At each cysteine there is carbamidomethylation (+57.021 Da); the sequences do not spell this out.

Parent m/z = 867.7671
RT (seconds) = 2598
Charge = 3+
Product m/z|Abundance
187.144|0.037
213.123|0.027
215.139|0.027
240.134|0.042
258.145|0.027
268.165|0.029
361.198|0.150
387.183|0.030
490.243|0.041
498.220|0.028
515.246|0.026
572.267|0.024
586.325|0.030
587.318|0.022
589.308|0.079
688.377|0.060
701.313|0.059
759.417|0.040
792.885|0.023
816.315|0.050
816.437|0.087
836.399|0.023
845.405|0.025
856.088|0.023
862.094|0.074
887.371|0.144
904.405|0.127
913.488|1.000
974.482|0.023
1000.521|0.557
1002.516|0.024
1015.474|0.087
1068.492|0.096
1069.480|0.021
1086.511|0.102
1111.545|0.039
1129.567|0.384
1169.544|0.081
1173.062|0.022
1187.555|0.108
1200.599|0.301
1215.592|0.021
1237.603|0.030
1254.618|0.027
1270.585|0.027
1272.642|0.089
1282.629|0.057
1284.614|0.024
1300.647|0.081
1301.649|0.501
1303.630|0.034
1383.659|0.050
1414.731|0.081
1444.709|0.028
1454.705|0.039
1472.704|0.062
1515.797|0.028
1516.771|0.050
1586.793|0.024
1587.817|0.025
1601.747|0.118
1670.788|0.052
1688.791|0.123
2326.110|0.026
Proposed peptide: KEEQGEDAKATITAESPGAVVEWR
Est. probability: 99%
Other candidates: none in contention
PTMs: none
Formula: C111H177N31O41
Mass error: +2.9 ppm
Share of listed intensity explained: 89%
Backbone bonds with an ion: 20 of 23
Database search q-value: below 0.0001
From protein: Uncharacterized protein (SMACR_03183, A0A8S8ZYU0)
Residues: 56-79
Organism: Sordaria macrospora
Matched peaks: TI-CO internal (187.14) | TI internal (215.14) | b2-H2O (240.13) | b2 (258.15) | y2 (361.20) | b3 (387.18) | y3 (490.24) | b4-NH3 (498.22) | b4 (515.25) | b5 (572.27) | y4 (589.31) | y5 (688.38) | b6 (701.31) | y6 (759.42) | b15-NH3++ (792.89) | y7 (816.44) | b16-NH3++ (836.40) | prec-NH3+++ (862.09) | b8 (887.37) | y8 (913.49) | y9 (1000.52) | b9 (1015.47) | b10-H2O (1068.49) | b10-NH3 (1069.48) | b10 (1086.51) | y10-H2O (1111.55) | y10 (1129.57) | b11-H2O (1169.54) | b11 (1187.56) | y11 (1200.60) | a12 (1272.64) | b12-H2O (1282.63) | y12-NH3 (1284.61) | b12 (1300.65) | y12 (1301.65) | b13-H2O (1383.66) | y13 (1414.73) | b14-H2O (1454.71) | b14 (1472.70) | y14 (1515.80) | y15 (1586.79) | b15 (1601.75) | b16-H2O (1670.79) | b16 (1688.79) | y22-H2O (2326.11)

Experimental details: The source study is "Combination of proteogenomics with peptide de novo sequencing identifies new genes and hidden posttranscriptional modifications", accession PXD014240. Origin (species): Sordaria macrospora. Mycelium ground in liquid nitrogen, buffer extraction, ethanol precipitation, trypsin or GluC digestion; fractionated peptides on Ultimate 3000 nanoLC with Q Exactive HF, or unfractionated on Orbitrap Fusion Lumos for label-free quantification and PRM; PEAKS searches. Sample details: strain: R19027 (wild type); genotype: wild type; genome: PRJNA391581; material: mycelium; time: 7 days; medium: BMM liquid medium; method: trypsin digestion, pH 8. The digesting enzyme was trypsin.